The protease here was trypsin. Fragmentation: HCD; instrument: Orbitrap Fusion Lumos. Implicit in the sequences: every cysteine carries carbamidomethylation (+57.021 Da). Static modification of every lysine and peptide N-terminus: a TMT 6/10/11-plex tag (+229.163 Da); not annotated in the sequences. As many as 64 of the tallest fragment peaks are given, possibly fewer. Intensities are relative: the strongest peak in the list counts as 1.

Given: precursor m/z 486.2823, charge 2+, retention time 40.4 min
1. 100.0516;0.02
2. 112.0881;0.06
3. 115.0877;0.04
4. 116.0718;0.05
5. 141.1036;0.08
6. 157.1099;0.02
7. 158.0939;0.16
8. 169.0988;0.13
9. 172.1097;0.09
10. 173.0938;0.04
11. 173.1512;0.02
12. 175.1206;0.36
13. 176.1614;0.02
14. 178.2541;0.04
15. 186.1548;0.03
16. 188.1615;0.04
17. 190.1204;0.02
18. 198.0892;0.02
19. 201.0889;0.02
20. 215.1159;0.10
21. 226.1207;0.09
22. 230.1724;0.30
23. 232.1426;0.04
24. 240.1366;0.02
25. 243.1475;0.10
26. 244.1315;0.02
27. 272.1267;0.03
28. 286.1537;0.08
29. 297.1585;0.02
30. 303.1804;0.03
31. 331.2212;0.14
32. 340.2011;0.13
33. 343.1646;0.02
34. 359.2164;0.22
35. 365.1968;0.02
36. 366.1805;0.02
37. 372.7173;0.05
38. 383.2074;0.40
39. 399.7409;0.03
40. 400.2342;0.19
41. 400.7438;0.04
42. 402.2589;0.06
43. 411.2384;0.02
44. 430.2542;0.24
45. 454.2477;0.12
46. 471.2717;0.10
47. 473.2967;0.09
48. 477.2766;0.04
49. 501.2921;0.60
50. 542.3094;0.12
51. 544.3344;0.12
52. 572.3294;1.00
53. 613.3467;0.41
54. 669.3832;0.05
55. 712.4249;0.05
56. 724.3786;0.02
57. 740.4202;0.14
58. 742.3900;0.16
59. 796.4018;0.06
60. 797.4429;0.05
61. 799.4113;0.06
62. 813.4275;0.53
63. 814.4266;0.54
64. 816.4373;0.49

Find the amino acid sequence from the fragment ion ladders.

Precursor m/z 486.2823, charge 2+, neutral mass 970.550 Da.

y ladder from the C-terminus, baseline water + proton = 19.018:
y1 175.1206: +156.1028 = R
y2 232.1426: +57.0220 = G
y3 303.1804: +71.0378 = A
y4 400.2342: +97.0538 = P
y5 471.2717: +71.0375 = A
y6 542.3094: +71.0377 = A
y7 613.3467: +71.0373 = A
Gap from the last y ion to MH+: 358.21 = E with the terminal +229.16

b series (read from the N-terminus; start 1.007, a proton):
b1 359.2164: +358.2091 = E with the terminal +229.16
b2 430.2542: +71.0378 = A
b3 501.2921: +71.0379 = A
b4 572.3294: +71.0373 = A
b5 669.3832: +97.0538 = P
b6 740.4202: +71.0370 = A
b7 797.4429: +57.0227 = G
From the last b ion to the whole peptide (MH+, less water): 156.10 = R

With a calculated mass of 970.540 Da, EAAAPAGR is the matched peptide.

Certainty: near certain, 99%
Fragment annotation: 175.12 -> y1, 232.14 -> y2, 303.18 -> y3, 400.23 -> y4, 471.27 -> y5, 542.31 -> y6, 613.35 -> y7, 359.22 -> b1, 430.25 -> b2, 501.29 -> b3, 572.33 -> b4, 669.38 -> b5, 740.42 -> b6, 797.44 -> b7, 157.11 -> y1-H2O, 158.09 -> y1-NH3, 215.12 -> y2-NH3, 286.15 -> y3-NH3, 383.21 -> y4-NH3, 454.25 -> y5-NH3, 331.22 -> a1, 402.26 -> a2, 473.30 -> a3, 544.33 -> a4, 712.42 -> a6, 477.28 -> prec-H2O^2+, 141.10 -> int AP-CO, 169.10 -> int AP, 226.12 -> int PAG, 240.14 -> int AAP, 297.16 -> int APAG, 112.09 -> Imm-R-NH3, 230.17 -> intact tag